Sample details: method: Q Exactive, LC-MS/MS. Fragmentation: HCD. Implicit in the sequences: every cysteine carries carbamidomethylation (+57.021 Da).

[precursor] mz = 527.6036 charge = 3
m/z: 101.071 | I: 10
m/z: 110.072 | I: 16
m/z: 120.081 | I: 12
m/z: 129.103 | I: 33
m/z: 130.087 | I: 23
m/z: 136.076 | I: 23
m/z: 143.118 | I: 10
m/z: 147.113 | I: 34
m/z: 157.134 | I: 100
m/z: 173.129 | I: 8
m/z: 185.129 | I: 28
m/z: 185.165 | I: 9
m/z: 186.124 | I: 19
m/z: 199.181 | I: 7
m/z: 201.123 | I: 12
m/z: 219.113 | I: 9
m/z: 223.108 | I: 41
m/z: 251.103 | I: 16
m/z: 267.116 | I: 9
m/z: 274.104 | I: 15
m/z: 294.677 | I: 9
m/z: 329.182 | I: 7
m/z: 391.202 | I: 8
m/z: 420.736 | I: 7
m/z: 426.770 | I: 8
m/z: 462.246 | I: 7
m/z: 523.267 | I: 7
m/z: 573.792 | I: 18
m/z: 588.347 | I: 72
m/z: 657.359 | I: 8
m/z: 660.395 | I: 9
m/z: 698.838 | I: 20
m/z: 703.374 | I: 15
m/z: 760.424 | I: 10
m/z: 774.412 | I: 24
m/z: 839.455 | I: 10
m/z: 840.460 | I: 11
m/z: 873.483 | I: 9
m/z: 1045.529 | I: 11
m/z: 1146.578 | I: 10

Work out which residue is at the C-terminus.
K (lysine).

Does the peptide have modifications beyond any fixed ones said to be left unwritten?
No reportable modification.

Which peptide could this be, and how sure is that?
AISYTGDVADPSRTK - 99%

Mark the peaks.
129.10 [y1-H2O], 130.09 [y1-NH3], 136.08 [imm Y], 147.11 [y1], 157.13 [a2], 173.13 [internal IS-CO], 185.13 [b2], 201.12 [internal IS], 223.11 [internal SY-CO], 251.10 [internal SY], 274.10 [internal TGD], 294.68 [y5++], 523.27 [y10++], 573.79 [y11++], 588.35 [y5], 698.84 [y13++], 703.37 [y6], 774.41 [y7], 873.48 [y8], 1045.53 [y10], 1146.58 [y11]